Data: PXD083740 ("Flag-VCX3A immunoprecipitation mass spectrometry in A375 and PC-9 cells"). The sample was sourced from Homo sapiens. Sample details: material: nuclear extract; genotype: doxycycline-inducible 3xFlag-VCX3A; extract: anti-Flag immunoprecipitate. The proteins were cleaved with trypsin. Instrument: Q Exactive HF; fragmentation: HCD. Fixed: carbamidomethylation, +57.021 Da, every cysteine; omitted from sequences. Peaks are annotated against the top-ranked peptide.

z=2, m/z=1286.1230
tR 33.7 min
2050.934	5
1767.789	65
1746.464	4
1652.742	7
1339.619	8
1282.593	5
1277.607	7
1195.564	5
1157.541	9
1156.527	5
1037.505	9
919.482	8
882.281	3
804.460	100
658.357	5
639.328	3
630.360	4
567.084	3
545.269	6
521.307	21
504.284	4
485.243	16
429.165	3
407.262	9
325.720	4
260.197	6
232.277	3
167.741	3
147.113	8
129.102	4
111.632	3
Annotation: {"y1 +K": 147.113, "y2 +L": 260.197, "y3 +F": 407.262, "y4 +N": 521.307, "y7 +PSV": 804.460, "y8 +D": 919.482, "b5": 485.243, "b7 +PG": 639.328, "b11": 1037.505, "b13 +SA": 1195.564, "b14 +S": 1282.593, "b15 +G": 1339.619, "b18 +PSE": 1652.742, "b19 +D": 1767.789, "b22 +PSV": 2050.934, "b24 2+ +NF": 1156.527, "y1-H2O": 129.102, "y4-NH3": 504.284, "precursor-NH3 2+": 1277.607, "int(PSVNF)": 545.269, "int(PSVNFL)": 658.357}
Sequence: AGEARPGPTAESASGPSEDPSVNFLK
Assignment confidence: highly likely, 90%
Could also be: n/a
Formula: C109H171N31O41
Theoretical neutral mass: 2570.2249 Da
Explained intensity: 89%
Cleavages seen: 12 of 25
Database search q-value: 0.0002
Neutral mass: 2570.231 Da